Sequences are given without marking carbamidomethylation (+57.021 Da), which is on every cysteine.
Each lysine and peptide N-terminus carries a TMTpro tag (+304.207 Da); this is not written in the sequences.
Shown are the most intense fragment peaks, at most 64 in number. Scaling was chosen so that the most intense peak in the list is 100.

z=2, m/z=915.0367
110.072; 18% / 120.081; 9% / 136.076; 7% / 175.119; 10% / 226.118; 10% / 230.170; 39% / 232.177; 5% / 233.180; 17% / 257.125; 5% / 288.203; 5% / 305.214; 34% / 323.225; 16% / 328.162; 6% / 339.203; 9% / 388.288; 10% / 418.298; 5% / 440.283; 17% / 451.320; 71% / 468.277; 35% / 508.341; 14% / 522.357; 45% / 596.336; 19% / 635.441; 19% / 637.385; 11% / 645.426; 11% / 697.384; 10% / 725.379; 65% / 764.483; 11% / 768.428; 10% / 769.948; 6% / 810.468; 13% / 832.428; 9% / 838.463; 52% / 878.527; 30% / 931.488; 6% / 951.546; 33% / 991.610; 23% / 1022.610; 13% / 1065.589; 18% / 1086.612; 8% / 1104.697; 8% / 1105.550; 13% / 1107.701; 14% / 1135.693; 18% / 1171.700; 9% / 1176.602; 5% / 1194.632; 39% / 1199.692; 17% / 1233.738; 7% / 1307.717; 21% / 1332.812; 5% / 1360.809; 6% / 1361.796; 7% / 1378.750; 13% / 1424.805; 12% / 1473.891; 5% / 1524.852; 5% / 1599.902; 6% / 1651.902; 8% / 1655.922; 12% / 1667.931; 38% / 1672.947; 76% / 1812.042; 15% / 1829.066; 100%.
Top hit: YQEIINEIAK
P(correct): 0.99
Not ruled out: n/a
Theoretical neutral mass: 1828.0591 Da | Precursor mass error: -0.2 ppm | Matched intensity: 57% | Neutral mass: 1828.059 Da | Residues the ladder does not order: none
Labelled peaks: 136.08 is Y immonium | 305.21 is tag ion | 440.28 is a1 | 451.32 is y1 | 468.28 is b1 | 522.36 is y2 | 596.34 is b2 | 635.44 is y3 | 697.38 is a3 | 725.38 is b3 | 764.48 is y4 | 810.47 is a4 | 838.46 is b4 | 878.53 is y5 | 951.55 is b5 | 991.61 is y6 | 1065.59 is b6 | 1104.70 is y7 | 1194.63 is b7 | 1233.74 is y8 | 1307.72 is b8 | 1361.80 is y9 | 1378.75 is b9 | 1829.07 is precursor

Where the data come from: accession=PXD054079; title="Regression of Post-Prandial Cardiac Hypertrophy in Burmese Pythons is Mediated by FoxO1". The sample was obtained from Python bivittatus. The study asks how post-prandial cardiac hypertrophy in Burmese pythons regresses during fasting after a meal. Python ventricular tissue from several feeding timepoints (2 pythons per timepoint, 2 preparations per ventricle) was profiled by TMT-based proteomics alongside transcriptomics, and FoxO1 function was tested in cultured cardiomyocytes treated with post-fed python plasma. Conditions of this sample: material: heart ventricle tissue; mixed: pooled feeding timepoints (TMT multiplex). Protein cleavage by trypsin. Spectrometer: Q Exactive HF-X. Fragments with a clear isotope pattern were recalculated as singly charged ions.